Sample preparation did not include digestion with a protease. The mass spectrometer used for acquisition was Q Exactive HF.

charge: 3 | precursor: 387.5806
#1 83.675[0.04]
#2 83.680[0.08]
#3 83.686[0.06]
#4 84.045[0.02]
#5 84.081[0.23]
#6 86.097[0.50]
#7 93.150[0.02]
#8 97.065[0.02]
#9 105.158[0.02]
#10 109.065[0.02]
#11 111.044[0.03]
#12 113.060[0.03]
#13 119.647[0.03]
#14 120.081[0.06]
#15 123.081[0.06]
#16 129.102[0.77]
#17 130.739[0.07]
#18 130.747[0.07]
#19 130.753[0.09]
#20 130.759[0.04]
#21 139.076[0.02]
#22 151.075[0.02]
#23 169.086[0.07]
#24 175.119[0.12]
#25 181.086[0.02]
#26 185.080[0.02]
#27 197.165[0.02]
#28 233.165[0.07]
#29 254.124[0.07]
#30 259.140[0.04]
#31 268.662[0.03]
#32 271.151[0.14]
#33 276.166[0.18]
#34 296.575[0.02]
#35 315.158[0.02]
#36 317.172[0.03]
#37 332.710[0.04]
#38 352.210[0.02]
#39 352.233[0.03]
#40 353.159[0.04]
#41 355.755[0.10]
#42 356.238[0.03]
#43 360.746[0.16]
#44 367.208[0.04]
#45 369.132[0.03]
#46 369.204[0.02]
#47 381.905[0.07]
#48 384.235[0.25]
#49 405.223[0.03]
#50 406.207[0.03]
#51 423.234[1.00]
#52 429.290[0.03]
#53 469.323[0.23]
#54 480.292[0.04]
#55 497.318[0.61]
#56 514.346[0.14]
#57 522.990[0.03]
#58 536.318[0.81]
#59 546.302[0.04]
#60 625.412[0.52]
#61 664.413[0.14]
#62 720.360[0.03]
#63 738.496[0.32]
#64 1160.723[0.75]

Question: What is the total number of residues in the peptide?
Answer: 9 residues long.

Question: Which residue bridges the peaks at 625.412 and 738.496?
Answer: The separation is 113.084, consistent with leucine or isoleucine (L/I) at residue mass 113.084.

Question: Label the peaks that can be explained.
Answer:
ion	m/z
y1	175.119
y2	276.166
y3	423.234
y4	536.318
y4++	268.662
y5	664.413
y5++	332.710
b2	271.151
b3	384.235
b4	497.318
b5	625.412
b6	738.496
y2-NH3	259.140
y3-H2O	405.223
y3-NH3	406.207
b2-NH3	254.124
b3-NH3	367.208
b4-NH3	480.292
b6-H2O++	360.746
a3	356.238
a4	469.323
parent-NH3+++	381.905
parent	1160.723
imm K-NH3	84.081
imm L/I	86.097
imm F	120.081

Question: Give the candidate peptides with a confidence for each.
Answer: NRLLKLFTR - 0.99

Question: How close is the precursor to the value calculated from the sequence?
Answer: From the calculated m/z, 387.5803, an error of +0.9 ppm follows.

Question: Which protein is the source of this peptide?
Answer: Double-strand-break repair protein rad21 homolog (RAD21, O60216), residues 383 to 391.

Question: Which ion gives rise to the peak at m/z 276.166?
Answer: m/z 276.166: y2, the last 2 residues (TR), charge 1+.

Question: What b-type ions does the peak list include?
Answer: b2, b3, b4, b5 and b6.